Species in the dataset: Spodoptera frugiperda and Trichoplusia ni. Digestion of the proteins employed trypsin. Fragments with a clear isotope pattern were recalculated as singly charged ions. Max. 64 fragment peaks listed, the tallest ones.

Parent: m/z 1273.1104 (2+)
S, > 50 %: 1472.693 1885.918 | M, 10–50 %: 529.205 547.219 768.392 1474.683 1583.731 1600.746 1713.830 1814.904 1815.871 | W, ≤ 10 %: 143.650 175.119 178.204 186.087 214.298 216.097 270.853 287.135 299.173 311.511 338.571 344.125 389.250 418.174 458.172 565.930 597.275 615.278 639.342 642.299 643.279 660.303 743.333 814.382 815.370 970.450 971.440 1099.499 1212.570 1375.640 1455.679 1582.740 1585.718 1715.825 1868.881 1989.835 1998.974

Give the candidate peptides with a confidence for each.
EMTNAIATIQPYLESDESYTLR (confidence 99%)

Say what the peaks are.
y1 175.119
int NA 186.087
int TN 216.097
int TNA 287.135
int NAI 299.173
b3-H2O 344.125
y3 389.250
int MTNA 418.174
b4-H2O 458.172
b5-H2O 529.205
b5 547.219
y5 639.342
b6-H2O 642.299
b6-NH3 643.279
b6 660.303
y6 768.392
b8-H2O 814.382
b8-NH3 815.370
y8 970.450
y9 1099.499
y10 1212.570
y11 1375.640
y12-NH3 1455.679
y12 1472.693
y13-H2O 1582.740
y13-NH3 1583.731
y13 1600.746
y14 1713.830
y15 1814.904
y16-NH3 1868.881
y16 1885.918
y17 1998.974

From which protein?
Condensin complex subunit 1 (LOC113499036, A0A7E5W3F9, Trichoplusia ni), residues 312 to 333.

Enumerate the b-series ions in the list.
b5 and b6.

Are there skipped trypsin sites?
The peptide contains none.